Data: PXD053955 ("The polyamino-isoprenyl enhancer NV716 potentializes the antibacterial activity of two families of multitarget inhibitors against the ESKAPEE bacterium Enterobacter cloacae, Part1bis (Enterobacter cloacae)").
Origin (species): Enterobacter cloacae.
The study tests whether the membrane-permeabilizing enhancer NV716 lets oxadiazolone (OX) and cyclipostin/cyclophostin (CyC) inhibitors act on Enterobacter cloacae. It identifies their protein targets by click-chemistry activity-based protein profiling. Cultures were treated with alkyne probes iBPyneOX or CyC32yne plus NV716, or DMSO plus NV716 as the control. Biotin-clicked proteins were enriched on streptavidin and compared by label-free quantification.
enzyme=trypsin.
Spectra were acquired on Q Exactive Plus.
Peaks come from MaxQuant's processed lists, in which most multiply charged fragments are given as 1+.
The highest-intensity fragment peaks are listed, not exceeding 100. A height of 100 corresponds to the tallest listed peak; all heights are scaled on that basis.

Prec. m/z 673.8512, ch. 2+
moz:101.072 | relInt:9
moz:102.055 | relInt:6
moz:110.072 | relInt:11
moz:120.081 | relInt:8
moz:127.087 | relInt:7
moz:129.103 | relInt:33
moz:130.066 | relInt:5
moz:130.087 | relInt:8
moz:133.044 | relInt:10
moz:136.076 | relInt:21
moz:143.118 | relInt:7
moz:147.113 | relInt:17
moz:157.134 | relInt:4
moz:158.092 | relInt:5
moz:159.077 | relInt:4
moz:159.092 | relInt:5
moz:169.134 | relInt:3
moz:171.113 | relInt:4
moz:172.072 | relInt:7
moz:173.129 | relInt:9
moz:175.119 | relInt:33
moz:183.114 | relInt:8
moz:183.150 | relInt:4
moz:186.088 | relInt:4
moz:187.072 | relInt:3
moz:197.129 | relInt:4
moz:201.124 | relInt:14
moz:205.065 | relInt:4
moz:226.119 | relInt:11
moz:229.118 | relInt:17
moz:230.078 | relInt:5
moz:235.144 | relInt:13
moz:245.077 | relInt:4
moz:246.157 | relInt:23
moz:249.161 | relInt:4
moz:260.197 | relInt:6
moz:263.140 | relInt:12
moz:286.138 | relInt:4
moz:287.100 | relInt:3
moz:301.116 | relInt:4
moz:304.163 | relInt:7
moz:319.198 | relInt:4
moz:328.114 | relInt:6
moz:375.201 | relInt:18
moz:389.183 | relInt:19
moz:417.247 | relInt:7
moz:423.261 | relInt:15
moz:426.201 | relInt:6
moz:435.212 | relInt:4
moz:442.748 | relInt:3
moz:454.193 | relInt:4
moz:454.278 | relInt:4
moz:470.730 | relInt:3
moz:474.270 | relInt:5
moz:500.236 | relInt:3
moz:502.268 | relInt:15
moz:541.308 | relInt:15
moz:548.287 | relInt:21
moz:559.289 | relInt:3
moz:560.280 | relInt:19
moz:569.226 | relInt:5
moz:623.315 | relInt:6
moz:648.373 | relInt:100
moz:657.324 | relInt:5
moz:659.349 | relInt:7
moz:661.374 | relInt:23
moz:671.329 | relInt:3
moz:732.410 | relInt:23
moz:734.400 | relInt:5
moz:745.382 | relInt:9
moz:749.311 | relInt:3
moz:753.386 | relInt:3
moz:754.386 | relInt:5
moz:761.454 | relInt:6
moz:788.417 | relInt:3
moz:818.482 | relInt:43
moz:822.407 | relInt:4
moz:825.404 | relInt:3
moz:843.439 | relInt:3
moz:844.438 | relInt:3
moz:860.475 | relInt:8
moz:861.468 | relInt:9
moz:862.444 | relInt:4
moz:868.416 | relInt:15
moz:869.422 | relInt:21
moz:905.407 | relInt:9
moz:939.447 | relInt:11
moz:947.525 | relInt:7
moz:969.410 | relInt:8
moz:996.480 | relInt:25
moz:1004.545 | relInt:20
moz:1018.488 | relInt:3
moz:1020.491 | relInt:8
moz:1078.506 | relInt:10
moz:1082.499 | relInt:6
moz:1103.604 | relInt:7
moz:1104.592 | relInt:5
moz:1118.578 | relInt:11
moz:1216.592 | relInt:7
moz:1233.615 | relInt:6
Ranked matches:
1. LDNGEGLPQYIK (confidence 99%)
Elemental formula: C60H95N15O20; Calculated mass: 1345.6878 Da; Error: +0.0 ppm; Explained intensity: 39%; Bonds covered: 10 of 11; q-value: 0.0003
Explained peaks: 101.072: immonium Q, 102.055: immonium E, 129.103: y1-18, 130.087: y1-17, 136.076: immonium Y, 147.113: y1, 201.124: a2, 229.118: b2, 260.197: y2, 287.100: internal-DNG, 301.116: internal-NGE, 389.183: internal-PQY, 423.261: y3, 474.270: y8^2, 502.268: internal-LPQY, 569.226: b6-17, 648.373: y5, 761.454: y6, 818.482: y7, 947.525: y8, 1004.545: y9, 1118.578: y10, 1216.592: y11-17, 1233.615: y11